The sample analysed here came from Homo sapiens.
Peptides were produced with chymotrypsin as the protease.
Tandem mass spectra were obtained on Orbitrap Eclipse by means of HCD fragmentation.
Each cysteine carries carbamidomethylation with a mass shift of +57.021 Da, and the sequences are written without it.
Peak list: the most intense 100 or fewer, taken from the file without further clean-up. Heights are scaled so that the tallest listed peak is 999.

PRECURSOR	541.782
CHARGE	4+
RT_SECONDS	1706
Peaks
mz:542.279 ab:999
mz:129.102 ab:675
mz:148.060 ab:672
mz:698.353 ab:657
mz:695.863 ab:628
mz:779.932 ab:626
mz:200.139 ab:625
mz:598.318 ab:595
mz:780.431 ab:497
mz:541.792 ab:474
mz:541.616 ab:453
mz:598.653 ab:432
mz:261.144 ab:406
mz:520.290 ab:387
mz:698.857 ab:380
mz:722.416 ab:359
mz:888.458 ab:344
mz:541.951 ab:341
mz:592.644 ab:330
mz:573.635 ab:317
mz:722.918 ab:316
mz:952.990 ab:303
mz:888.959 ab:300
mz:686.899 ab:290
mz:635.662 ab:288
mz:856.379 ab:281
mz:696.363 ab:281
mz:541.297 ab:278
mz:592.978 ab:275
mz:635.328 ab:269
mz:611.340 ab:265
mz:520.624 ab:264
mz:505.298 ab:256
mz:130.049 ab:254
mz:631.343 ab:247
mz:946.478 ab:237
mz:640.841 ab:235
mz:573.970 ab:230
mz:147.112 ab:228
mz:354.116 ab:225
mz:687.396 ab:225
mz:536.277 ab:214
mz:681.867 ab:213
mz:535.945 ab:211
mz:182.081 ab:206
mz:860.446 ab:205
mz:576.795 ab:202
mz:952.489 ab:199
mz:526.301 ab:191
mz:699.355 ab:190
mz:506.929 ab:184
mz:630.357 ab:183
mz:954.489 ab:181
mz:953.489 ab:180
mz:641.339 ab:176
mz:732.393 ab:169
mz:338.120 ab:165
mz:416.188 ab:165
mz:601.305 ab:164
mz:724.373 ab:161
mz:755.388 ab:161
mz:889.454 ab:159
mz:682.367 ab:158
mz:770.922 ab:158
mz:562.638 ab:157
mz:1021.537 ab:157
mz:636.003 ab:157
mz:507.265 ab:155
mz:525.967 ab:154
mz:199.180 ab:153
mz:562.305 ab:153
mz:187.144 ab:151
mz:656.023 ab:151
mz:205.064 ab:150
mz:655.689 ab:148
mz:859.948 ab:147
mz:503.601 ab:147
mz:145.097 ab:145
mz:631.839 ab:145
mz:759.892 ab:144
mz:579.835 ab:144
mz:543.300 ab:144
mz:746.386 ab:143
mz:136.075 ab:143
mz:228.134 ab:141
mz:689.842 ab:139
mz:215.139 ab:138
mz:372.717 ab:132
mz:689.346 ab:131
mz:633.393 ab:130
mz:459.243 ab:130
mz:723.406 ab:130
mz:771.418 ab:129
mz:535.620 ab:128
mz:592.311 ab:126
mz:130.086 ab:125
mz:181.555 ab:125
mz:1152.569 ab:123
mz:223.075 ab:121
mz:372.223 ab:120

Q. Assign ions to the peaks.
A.
y1: 148.060
y2: 261.144
b4: 416.188
b6: 601.305
b9++: 459.243
b11++: 579.835
b12++: 630.357
b13++: 686.899
b14++: 722.416
b15++: 779.932
b15+++: 520.290
b16++: 859.948
b16+++: 573.635
b17++: 888.458
b17+++: 592.644
b18++: 952.489
b18+++: 635.328
y1-H2O: 130.049
b15-H2O++: 770.922
b15+++ isotope: 520.624
b16+++ isotope: 573.970
b17+++ isotope: 592.978
b18+++ isotope: 635.662
b18+++ 2nd isotope: 636.003
b13++ isotope: 687.396
b14++ isotope: 722.918
b15-H2O++ isotope: 771.418
b15++ isotope: 780.431
b16++ isotope: 860.446
b17++ isotope: 888.959
b17++ 2nd isotope: 889.454
b18++ isotope: 952.990
b18++ 2nd isotope: 953.489

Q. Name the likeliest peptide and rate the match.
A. GSRN(deam)GKTSKKITIADCGQLE
Assignment confidence: 95%

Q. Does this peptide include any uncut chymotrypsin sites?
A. Yes: after L19 (1 in all).